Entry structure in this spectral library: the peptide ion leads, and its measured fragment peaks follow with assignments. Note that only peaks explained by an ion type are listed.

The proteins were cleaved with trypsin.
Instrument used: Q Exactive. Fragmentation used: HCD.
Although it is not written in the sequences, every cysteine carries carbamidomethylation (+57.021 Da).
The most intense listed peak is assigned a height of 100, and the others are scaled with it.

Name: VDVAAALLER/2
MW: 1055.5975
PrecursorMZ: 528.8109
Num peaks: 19
102.06 13 Imm-E
175.12 41 y1
187.11 40 a2
214.12 7 internal AAA
215.10 66 b2
242.15 9 internal VAA
286.14 19 internal DVA
286.18 9 a3
287.14 6 y2-NH3
304.16 8 y2
314.17 30 b3
327.20 7 internal AAAL
357.18 17 internal DVAA
417.25 15 y3
601.37 47 y5
672.41 77 y6
743.44 100 y7
842.51 44 y8
957.54 29 y9
Reliability: 99%

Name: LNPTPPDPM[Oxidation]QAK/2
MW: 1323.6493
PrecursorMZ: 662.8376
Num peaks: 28
101.07 4 Imm-Q
129.10 14 y1-H2O
130.09 4 y1-NH3
147.11 7 y1
200.14 3 a2
201.12 3 y2-NH3
211.11 5 b2-NH3
228.13 26 b2
295.14 2 internal NPT-H2O
310.14 4 internal PPD
313.15 3 internal NPT
325.19 4 b3
401.69 3 y7 2+
409.21 3 b4-NH3
418.22 11 y8-CH4SO 2+
426.24 2 b4
450.22 100 y8 2+
526.30 6 y5-CH4SO
549.27 5 y10 2+
590.30 21 y5
654.31 3 precursor-NH3 2+
705.32 4 y6
802.38 8 y7
835.43 16 y8-CH4SO
881.42 2 y8-H2O
899.43 45 y8
1033.53 3 y10-CH4SO
1097.54 6 y10
Reliability: 99%

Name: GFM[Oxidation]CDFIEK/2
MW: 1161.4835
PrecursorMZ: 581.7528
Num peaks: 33
102.06 11 Imm-E
120.08 88 Imm-F
129.10 40 y1-H2O
130.09 24 y1-NH3
133.04 5 Imm-C(cam)
147.11 38 y1
177.10 100 a2
205.10 28 b2
215.14 11 internal IE-CO
233.17 6 internal FI-CO
243.13 10 internal IE
258.15 23 y2-H2O
261.16 4 internal FI
263.10 5 internal DF
276.07 8 internal CD
276.16 27 y2
288.14 4 b3-CH4SO
308.07 6 internal M[Oxidation]C
352.13 8 b3
389.24 11 y3
447.71 20 y7-CH4SO 2+
471.19 4 y7-NH3 2+
479.70 12 y7 2+
521.24 4 y8-CH4SO 2+
536.22 4 internal CDFI
536.31 18 y4
549.75 9 precursor-CH4SO 2+
553.24 5 y8 2+
570.17 11 internal FM[Oxidation]CD
651.33 12 y5
811.37 39 y6
894.40 23 y7-CH4SO
958.40 25 y7
Reliability: 99%